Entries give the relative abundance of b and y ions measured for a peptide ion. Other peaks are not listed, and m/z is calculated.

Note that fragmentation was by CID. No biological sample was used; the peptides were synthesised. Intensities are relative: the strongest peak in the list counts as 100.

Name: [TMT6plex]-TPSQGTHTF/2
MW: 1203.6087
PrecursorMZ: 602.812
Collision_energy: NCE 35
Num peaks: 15
267.134 4 y_2
331.218 7 b_1
345.664 1 y_6²⁺
404.193 7 y_3
437.706 1 y_8²⁺
469.748 32 b_7²⁺
505.241 2 y_4
515.303 4 b_3
520.272 100 b_8²⁺
562.262 7 y_5
643.361 5 b_4
700.383 3 b_5
801.430 27 b_6
874.405 6 y_8
938.489 6 b_7

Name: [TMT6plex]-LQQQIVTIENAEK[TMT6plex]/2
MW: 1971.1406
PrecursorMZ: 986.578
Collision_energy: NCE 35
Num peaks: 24
343.254 15 b_1
376.276 36 y_1
471.313 28 b_2
505.318 17 y_2
576.355 18 y_3
599.371 27 b_3
690.398 55 y_4
727.430 75 b_4
819.441 77 y_5
840.514 88 b_5
932.525 34 y_6
939.582 94 b_6
1033.573 100 y_7
1040.630 38 b_7
1132.641 83 y_8
1153.714 24 b_8
1245.725 46 y_9
1282.757 37 b_9
1373.784 27 y_10
1396.800 12 b_10
1467.837 15 b_11
1501.842 24 y_11
1596.879 36 b_12
1629.901 22 y_12

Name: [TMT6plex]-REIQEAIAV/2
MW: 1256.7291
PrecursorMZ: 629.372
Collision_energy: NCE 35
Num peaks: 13
189.123 1 y_2
378.732 6 b_4²⁺
386.271 3 b_1
443.253 53 b_5²⁺
478.772 74 b_6²⁺
515.314 5 b_2
535.314 100 b_7²⁺
570.832 94 b_8²⁺
756.457 4 b_4
885.499 5 b_5
956.536 23 b_6
1069.620 14 b_7
1140.657 2 b_8

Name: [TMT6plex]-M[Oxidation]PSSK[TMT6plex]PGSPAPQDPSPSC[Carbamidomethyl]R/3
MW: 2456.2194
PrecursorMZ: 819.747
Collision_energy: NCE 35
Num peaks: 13
377.206 3 b_1
503.294 3 b_5²⁺
519.234 1 y_4
522.232 1 y_9²⁺
623.847 5 b_8²⁺
703.319 79 y_6
707.892 5 b_10²⁺
877.961 100 b_13²⁺
1005.580 1 b_5
1041.018 10 y_18²⁺
1043.458 3 y_9
1211.547 3 y_11
1452.654 2 y_14

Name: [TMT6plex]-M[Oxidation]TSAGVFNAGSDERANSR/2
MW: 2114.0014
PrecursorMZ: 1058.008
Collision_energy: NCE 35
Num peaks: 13
376.194 9 y_3
447.231 9 y_4
603.332 18 y_5
732.375 100 y_6
819.385 18 y_16²⁺
847.402 9 y_7
869.909 9 y_17²⁺
934.434 18 y_8
939.481 18 b_7
970.952 9 b_17²⁺
991.455 9 y_9
1383.641 73 b_12
1512.684 18 b_13

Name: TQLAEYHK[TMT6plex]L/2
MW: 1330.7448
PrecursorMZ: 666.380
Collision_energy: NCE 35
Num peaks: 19
230.114 13 b_2
343.198 7 b_3
395.245 3 y_4²⁺
414.235 3 b_4
422.203 1 b_7²⁺
459.766 2 y_5²⁺
489.360 28 y_2
495.285 16 y_6²⁺
543.277 9 b_5
551.827 46 y_7²⁺
600.832 100 b_8²⁺
615.856 5 y_8²⁺
626.419 46 y_3
706.341 4 b_6
789.482 31 y_4
843.400 13 b_7
918.525 18 y_5
989.562 17 y_6
1102.646 11 y_7

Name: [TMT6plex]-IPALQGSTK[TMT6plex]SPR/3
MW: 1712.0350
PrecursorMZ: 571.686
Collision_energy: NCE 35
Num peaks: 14
343.254 14 b_1
359.204 1 y_3
481.285 2 y_7²⁺
511.344 6 b_3
545.314 3 y_8²⁺
601.856 3 y_9²⁺
624.428 4 b_4
637.375 2 y_10²⁺
677.927 4 b_9²⁺
685.901 100 y_11²⁺
721.443 4 b_10²⁺
752.487 1 b_5
769.969 2 b_11²⁺
961.563 2 y_7

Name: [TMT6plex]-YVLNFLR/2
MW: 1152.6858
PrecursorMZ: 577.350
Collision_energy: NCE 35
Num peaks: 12
175.119 21 y_1
288.203 4 y_2
393.234 38 b_1
435.271 6 y_3
492.302 41 b_2
549.314 12 y_4
605.386 28 b_3
662.398 28 y_5
719.429 89 b_4
761.467 59 y_6
866.497 100 b_5
979.581 65 b_6

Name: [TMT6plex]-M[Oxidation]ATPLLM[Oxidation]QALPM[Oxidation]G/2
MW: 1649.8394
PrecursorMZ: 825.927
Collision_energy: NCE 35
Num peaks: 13
320.127 49 y_3
433.212 4 y_4
549.290 6 b_3
632.307 4 y_6
759.427 9 b_5
779.343 7 y_7
872.511 4 b_6
892.427 2 y_8
1019.547 5 b_7
1102.563 6 y_10
1147.605 2 b_8
1218.642 6 b_9
1331.726 100 b_10

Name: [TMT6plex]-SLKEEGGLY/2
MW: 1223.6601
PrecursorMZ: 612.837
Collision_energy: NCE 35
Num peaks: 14
182.081 2 y_1
295.165 4 y_2
352.187 2 y_3
409.208 5 y_4
465.758 8 b_7²⁺
522.300 100 b_8²⁺
538.251 4 y_5
558.381 12 b_3
667.293 3 y_6
687.424 8 b_4
816.466 13 b_5
873.488 6 b_6
930.509 11 b_7
1043.593 3 b_8

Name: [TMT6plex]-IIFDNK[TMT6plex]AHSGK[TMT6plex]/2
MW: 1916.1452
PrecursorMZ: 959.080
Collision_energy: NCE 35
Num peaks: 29
343.254 19 b_1
376.276 45 y_1
433.297 14 y_2
456.338 19 b_2
520.329 28 y_3
543.345 8 y_6²⁺
595.371 6 b_6²⁺
600.367 92 y_7²⁺
603.407 9 b_3
630.889 8 b_7²⁺
657.388 37 y_4
699.419 12 b_8²⁺
718.434 100 b_4
728.425 20 y_5
731.414 34 y_9²⁺
742.935 13 b_9²⁺
771.446 14 b_10²⁺
787.956 34 y_10²⁺
832.477 17 b_5
1085.683 6 y_6
1189.734 18 b_6
1199.726 98 y_7
1260.772 21 b_7
1314.753 8 y_8
1397.831 24 b_8
1461.821 15 y_9
1484.863 8 b_9
1541.884 25 b_10
1574.906 19 y_10

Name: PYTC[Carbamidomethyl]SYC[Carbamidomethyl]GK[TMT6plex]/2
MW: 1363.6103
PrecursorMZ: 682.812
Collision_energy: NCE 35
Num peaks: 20
261.123 14 b_2
362.171 19 b_3
376.276 28 y_1
378.699 3 y_4²⁺
422.215 2 y_5²⁺
433.297 59 y_2
502.231 12 y_6²⁺
522.202 22 b_4
552.754 42 y_7²⁺
593.328 100 y_3
609.234 12 b_5
634.286 22 y_8²⁺
756.391 57 y_4
772.297 10 b_6
843.423 63 y_5
932.328 8 b_7
989.349 3 b_8
1003.454 39 y_6
1104.502 46 y_7
1267.565 2 y_8